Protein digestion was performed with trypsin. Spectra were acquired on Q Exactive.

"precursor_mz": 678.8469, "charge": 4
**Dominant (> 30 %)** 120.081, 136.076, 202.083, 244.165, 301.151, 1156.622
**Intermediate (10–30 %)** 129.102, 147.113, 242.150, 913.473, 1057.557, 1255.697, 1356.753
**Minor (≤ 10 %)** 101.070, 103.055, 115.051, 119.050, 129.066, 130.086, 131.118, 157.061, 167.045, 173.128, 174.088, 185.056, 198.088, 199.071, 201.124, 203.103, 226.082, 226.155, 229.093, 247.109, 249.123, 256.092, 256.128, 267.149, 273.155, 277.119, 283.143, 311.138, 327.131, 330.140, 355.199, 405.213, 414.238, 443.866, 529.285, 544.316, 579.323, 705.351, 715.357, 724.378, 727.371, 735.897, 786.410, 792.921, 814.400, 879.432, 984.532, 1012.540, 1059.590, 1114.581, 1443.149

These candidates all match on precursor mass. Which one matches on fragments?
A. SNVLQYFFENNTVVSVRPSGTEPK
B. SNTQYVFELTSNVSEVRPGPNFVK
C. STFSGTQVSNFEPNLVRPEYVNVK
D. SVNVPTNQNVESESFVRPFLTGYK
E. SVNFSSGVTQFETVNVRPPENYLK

Best fit: A
Matched b and y ions stand at 14 for A, 2 for B, 1 for C, 2 for D and 3 for E.

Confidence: 99%
Marked peaks:
101.070  Imm-Q
120.081  Imm-F
129.102  y1-H2O
130.086  y1-NH3
136.076  Imm-Y
147.113  y1
173.128  internal-TV-CO
174.088  a2
185.056  b2-NH3
201.124  internal-TV
202.083  b2
226.155  y2-H2O
229.093  internal-NN
242.150  internal-LQ
244.165  y2
249.123  internal-FE-CO
273.155  a3
277.119  internal-FE
283.143  b3-H2O
301.151  b3
311.138  internal-YF
330.140  internal-NNT
355.199  y3-H2O
405.213  internal-LQY
414.238  b4
529.285  y10²⁺
705.351  b6
715.357  y7
735.897  y14²⁺
792.921  y15²⁺
1057.557  y10
1156.622  y11
1255.697  y12
1356.753  y13